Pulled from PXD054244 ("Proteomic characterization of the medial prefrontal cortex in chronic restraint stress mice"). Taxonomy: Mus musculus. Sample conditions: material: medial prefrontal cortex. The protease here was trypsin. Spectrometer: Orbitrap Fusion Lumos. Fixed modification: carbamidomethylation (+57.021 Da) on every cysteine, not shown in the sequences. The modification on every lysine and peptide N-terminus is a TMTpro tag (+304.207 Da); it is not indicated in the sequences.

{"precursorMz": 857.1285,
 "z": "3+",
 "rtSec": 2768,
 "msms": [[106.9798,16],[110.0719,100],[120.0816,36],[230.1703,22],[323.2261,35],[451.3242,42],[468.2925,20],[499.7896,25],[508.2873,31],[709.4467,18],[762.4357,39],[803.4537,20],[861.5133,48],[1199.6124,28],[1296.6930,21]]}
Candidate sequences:
1. GTIEGVHFQPPDTLLDAEAVR (confidence 90%)
Modifications: only the fixed ones
Precursor mass error: +5.0 ppm
Explained intensity: 59%
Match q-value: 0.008
Source protein: Laminin subunit alpha-1 (Lama1, P19137)
Residues: 1196-1216
Order not shown by the fragments: G1-G5, F8-Q9, P11-R21
Peak labels:
* 110.0719 = Imm-H
* 120.0816 = Imm-F
* 499.7896 = b7++
* 762.4357 = b5+
* 861.5133 = b6+
* 1199.6124 = y11+
* 1296.6930 = y12+